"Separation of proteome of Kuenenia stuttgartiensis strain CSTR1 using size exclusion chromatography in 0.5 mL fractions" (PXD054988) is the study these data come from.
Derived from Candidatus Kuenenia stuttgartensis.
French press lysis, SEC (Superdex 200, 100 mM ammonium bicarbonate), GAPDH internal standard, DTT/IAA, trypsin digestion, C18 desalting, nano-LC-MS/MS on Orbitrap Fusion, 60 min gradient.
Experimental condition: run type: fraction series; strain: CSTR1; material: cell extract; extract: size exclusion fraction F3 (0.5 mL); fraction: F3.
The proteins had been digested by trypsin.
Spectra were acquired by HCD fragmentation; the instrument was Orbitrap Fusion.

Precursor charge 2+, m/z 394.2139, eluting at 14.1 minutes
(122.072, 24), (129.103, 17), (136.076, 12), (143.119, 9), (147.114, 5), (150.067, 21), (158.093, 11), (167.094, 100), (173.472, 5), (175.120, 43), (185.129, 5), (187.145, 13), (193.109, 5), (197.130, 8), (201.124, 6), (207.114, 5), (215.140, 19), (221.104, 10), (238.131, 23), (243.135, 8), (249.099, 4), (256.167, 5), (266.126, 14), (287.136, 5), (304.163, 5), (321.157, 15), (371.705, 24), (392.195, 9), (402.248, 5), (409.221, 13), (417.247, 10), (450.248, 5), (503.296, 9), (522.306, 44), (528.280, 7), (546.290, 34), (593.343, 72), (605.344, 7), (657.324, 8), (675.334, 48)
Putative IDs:
* AIGHAYR | 0.90
Modifications: none
Formula: C35H54N12O9
Monoisotopic mass: 786.4137 Da
Matched intensity: 16%
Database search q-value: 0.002
Measured neutral mass: 786.413 Da
Order not shown by the fragments: A1-I2, G3-H4
Fragment assignments: 175.120 (y1); 321.157 (y2-NH3); 409.221 (y3); 136.076 (imm Y); 158.093 (y1-NH3); 392.195 (y3-NH3); 185.129 (b2); 450.248 (b5)